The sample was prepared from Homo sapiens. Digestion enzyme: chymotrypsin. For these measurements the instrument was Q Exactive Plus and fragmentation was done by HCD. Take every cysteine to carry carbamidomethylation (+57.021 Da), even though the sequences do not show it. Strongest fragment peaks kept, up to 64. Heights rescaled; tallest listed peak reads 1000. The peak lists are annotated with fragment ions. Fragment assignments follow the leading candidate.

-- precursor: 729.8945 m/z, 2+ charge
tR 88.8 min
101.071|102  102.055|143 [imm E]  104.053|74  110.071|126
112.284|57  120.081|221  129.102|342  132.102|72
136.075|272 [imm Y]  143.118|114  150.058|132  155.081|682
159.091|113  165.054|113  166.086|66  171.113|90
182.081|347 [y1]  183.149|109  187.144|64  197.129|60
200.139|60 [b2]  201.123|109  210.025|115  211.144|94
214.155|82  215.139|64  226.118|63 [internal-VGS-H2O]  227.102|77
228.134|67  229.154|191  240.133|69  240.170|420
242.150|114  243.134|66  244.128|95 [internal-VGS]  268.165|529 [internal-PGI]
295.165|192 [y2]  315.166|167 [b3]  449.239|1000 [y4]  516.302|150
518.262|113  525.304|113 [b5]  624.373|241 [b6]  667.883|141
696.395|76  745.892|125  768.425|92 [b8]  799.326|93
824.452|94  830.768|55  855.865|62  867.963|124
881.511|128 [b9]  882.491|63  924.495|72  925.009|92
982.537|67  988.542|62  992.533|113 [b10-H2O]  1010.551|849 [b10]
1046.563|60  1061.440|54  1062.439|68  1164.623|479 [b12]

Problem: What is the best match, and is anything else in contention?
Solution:
1. KADPIVGSLEPGIY (confidence 0.99)